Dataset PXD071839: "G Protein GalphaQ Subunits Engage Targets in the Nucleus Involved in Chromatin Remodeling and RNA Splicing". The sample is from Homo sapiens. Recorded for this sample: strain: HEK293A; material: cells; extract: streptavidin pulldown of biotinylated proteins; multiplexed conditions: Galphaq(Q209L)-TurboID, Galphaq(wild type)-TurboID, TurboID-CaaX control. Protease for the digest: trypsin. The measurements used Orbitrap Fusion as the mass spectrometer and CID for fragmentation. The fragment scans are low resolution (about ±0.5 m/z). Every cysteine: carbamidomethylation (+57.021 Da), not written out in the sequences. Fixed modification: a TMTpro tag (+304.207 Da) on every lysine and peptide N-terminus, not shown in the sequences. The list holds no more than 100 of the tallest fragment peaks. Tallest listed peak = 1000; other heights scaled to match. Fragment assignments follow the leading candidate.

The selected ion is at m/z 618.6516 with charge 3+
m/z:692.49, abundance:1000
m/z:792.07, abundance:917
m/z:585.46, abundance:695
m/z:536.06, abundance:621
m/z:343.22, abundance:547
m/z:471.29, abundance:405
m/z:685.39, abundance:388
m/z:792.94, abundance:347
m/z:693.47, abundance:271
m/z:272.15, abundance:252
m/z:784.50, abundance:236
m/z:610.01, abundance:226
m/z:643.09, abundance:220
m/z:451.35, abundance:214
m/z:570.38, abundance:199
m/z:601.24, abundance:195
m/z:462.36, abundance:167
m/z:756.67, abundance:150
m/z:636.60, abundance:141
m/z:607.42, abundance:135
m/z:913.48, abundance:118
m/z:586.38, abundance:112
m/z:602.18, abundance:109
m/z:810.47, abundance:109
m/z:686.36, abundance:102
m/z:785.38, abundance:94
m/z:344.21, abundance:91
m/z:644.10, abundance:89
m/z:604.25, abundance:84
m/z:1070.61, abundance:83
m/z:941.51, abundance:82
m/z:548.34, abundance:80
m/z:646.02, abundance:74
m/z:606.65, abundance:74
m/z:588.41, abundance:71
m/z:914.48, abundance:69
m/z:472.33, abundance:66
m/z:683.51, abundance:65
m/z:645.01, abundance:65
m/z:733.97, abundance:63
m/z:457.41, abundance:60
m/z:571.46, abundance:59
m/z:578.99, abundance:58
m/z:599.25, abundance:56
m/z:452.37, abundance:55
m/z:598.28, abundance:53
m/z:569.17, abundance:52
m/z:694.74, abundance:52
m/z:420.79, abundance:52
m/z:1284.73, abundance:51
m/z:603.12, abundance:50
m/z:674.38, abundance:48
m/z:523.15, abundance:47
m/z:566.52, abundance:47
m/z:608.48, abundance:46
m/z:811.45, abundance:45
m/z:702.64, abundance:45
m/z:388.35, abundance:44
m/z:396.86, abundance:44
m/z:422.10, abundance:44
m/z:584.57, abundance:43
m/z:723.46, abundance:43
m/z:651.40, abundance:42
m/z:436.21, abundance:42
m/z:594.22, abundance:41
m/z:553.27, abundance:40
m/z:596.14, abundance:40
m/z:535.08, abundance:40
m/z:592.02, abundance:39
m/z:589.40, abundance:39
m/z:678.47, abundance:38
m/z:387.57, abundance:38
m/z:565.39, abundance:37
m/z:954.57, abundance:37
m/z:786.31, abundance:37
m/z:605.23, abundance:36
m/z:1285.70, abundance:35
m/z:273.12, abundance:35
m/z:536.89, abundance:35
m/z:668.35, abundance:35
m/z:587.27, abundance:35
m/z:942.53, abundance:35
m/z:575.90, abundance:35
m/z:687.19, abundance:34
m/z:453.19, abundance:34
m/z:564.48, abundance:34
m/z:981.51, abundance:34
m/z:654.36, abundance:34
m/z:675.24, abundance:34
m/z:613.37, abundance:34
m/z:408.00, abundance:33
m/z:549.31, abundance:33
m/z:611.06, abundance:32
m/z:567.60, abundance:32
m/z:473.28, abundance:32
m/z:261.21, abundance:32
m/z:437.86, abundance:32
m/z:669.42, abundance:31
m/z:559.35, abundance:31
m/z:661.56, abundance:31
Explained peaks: 272.15: y2 | 343.22: y3 | 436.21: b1 | 457.41: y8^2 | 471.29: y4 | 472.33: y4 M+1 | 536.06: b7^2 | 570.38: y5 | 571.46: y5 M+1 | 585.46: b8^2 | 610.01: y11^2 | 643.09: b9^2 | 668.35: y6-17 | 685.39: y6 | 686.36: y6 M+1 | 692.49: b10^2 | 723.46: b4 | 756.67: b11^2 | 784.50: y7 | 785.38: y7 M+1 | 792.07: b12^2 | 810.47: b5 | 811.45: b5 M+1 | 913.48: y8 | 914.48: y8 M+1 | 941.51: b6 | 942.53: b6 M+1 | 1070.61: b7 | 1284.73: b9 | 1285.70: b9 M+1
Best candidate: MSLSSMEVDVQAPR
Confidence: 99%
Other contenders: none
Modifications: only the fixed ones; Chemical formula: C71[13C]7H133N19[15N]2O26S2; Calculated mass: 1852.9348 Da; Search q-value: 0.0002; Source protein: Protein AHNAK2 (AHNAK2, Q8IVF2); Taxon: Homo sapiens; Order not fixed by the main ion series: S2-L3, P13-R14